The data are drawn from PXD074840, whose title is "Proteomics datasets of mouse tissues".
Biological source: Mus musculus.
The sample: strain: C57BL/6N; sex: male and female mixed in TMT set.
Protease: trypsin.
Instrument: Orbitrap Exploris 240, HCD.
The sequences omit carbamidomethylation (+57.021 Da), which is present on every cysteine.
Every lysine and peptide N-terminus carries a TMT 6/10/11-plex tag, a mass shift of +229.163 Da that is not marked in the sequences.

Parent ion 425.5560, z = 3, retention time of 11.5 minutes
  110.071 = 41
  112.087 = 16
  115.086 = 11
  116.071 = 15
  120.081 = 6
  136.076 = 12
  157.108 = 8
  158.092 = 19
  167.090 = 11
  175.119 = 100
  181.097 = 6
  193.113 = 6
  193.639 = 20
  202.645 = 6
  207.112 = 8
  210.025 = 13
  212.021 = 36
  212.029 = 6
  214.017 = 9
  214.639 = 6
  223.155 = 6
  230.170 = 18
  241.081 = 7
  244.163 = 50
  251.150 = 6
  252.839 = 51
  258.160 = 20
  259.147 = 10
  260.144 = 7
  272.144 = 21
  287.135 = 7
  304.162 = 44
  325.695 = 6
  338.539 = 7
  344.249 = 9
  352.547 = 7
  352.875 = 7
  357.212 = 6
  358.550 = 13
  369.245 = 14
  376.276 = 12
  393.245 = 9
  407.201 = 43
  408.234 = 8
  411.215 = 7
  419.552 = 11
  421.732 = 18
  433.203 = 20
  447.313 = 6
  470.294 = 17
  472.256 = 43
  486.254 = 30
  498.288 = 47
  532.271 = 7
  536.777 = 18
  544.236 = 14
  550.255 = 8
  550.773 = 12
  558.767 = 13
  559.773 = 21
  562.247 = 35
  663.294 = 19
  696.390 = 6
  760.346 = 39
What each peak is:
| m/z | ion |
|---|---|
| 175.119 | y1 |
| 304.162 | y2 |
| 433.203 | y3 |
| 562.247 | y4 |
| 663.294 | y5 |
| 760.346 | y6 |
| 193.639 | b1^2+ |
| 258.160 | b2^2+ |
| 357.212 | b4^2+ |
| 421.732 | b5^2+ |
| 486.254 | b6^2+ |
| 550.773 | b7^2+ |
| 157.108 | y1-18 |
| 158.092 | y1-17 |
| 287.135 | y2-17 |
| 544.236 | y4-18 |
| 498.288 | b2-17 |
| 696.390 | b4-17 |
| 419.552 | precursor-18^3+ |
| 112.087 | R-17 immonium |
| 230.170 | cleaved tag |
Sequence: REPTEEER
Estimated probability: 99%
Calculated mass: 1273.6465 Da
Error: -0.3 ppm
Backbone bonds with an ion: 7 of 7